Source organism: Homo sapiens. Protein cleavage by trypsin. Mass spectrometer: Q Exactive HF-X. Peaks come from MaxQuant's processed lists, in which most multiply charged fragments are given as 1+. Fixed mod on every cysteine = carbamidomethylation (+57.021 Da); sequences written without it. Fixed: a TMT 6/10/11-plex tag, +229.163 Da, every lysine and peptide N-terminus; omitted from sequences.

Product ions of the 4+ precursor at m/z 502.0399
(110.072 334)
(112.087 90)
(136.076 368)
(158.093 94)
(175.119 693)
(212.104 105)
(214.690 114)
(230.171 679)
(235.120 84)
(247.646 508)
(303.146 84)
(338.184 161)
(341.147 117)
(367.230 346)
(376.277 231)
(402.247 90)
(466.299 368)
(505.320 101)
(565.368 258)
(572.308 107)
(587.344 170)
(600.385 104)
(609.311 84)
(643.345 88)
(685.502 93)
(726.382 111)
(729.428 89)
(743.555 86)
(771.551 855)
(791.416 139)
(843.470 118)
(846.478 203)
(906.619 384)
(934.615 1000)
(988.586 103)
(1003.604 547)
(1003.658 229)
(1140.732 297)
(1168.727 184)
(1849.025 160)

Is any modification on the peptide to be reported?
No reportable modification.

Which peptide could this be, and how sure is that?
IAKYPHVEDYRR (confidence 0.99)

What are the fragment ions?
110.072 [imm(H)]; 112.087 [imm(R-NH3)]; 136.076 [imm(Y)]; 158.093 [y1-NH3]; 175.119 [y1]; 230.171 [intact tag]; 235.120 [int. PH]; 247.646 [y3 2+]; 609.311 [y4]; 743.555 [a3]; 771.551 [b3]; 906.619 [a4]; 934.615 [b4]; 1140.732 [a6]; 1168.727 [b6]